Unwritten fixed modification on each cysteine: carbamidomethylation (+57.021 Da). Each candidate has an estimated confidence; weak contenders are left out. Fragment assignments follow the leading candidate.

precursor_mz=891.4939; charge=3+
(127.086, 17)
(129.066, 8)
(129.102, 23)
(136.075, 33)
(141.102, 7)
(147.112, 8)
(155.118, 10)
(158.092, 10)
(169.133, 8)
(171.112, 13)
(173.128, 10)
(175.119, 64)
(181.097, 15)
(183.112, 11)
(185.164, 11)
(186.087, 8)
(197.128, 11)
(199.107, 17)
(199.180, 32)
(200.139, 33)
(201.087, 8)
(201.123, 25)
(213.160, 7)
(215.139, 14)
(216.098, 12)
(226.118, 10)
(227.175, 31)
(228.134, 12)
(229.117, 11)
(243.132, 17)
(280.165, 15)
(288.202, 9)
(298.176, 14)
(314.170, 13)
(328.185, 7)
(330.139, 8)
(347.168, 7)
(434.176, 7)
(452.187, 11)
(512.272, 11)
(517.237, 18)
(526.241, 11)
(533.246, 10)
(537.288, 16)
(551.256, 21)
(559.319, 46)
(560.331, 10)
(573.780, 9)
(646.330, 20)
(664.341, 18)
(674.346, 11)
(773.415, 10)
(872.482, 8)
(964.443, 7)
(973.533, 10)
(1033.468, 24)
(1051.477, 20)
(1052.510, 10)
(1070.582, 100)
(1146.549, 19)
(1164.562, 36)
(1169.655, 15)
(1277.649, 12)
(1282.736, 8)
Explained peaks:
y10 1070.582
y1 175.119
y5 559.319
b12 1164.562
internal LI-CO 199.180
internal LI 227.175
internal SL 201.123
b11-H2O 1033.468
b6 551.256
b7-H2O 646.330
b11 1051.477
b12-H2O 1146.549
b7 664.341
b11-H2O²⁺ 517.237
internal PT 199.107
y11 1169.655
internal PT-H2O 181.097
y5²⁺ 280.165
internal VPT 298.176
internal IG 171.112
internal VVD 314.170
b13 1277.649
internal VI-CO 185.164
y6 674.346
internal PTVVD 512.272
b11²⁺ 526.241
internal VP 197.128
internal DL 229.117
b5 452.187
internal SL-H2O 183.112
b6-H2O 533.246
y1-NH3 158.092
y7 773.415
y9 973.533
internal SL-CO 173.128
b12-H2O²⁺ 573.780
y12 1282.736
internal GQ 186.087
y8 872.482
internal AG 129.066
b2 201.087
internal VP-CO 169.133
y3-NH3 330.139
internal VI 213.160
y3 347.168
b10 964.443
b5-H2O 434.176
internal VDL 328.185
Proposed peptide: EAGGHVIGQDSLILLVPTVVDLVGDR
Reliability: 0.99
Modified residues: none
Formula: C118H198N32O38
Calculated monoisotopic mass: 2671.4545 Da
Explained intensity: 77%
Order taken from the database: E1-A2, G3-H5, G8-D10, L22-V23, G24-D25

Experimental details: Proteolysis: trypsin. Fragmented using HCD.